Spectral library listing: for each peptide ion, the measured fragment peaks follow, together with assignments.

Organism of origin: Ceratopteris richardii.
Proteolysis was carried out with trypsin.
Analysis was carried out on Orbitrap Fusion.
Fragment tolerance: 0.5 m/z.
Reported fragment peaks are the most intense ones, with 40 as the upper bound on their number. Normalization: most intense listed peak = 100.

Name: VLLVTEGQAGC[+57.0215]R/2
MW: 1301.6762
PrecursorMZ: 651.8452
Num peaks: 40
213.16 10 b2
282.06 18
326.23 25 b3
392.14 22 y3
397.29 10 a4
425.22 21 b4
463.13 39 y4
545.77 36 y10^2+
551.20 23
551.86 22
591.19 12 y5
627.49 25
631.23 12 y6-NH3
633.43 13
634.37 17
637.37 13 b6-H2O
642.55 73 prec-H2O^2+
643.30 22
676.31 33
677.21 12
777.32 34 y7
778.20 15 y7 isotope
835.72 12
839.35 58
840.36 50
841.36 12
878.32 100 y8
879.32 36 y8 isotope
892.51 18
911.46 21 b9
977.36 39 y9
978.45 16 y9 isotope
1002.36 77
1003.35 47
1004.38 18
1090.45 23 y10
1091.46 12 y10 isotope
1101.54 29
1102.52 26
1188.54 11
Certainty: 99%